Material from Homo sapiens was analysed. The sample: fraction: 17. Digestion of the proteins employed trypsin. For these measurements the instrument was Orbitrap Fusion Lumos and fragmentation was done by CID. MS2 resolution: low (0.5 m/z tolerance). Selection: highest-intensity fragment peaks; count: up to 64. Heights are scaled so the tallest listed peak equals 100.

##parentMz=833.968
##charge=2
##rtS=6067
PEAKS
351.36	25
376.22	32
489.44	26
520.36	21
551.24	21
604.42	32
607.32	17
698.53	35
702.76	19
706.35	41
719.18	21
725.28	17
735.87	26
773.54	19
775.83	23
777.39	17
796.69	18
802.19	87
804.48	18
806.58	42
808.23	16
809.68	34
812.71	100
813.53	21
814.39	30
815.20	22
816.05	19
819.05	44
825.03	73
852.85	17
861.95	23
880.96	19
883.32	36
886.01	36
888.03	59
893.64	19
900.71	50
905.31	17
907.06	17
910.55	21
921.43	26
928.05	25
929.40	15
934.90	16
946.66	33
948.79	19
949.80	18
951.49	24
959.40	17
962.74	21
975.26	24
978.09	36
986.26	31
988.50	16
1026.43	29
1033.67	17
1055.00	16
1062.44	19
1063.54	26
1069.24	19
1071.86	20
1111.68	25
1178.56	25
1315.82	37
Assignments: y1 (376.22); y2 (489.44); y3 (604.42); b3 (607.32); b4 (706.35); b7 (1063.54); b8 (1178.56); precursor-H2O++ (825.03)
Peptide candidates:
- (+229.16)-ETFVEIDDLK(+229.16) (98%)
PTMs: a TMT 6/10/11-plex tag on the N-terminus and a TMT 6/10/11-plex tag on K10 | Molecular formula: C70[13C]8H125N13[15N]2O24 | Share of listed intensity explained: 15% | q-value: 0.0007 | Taxon: Homo sapiens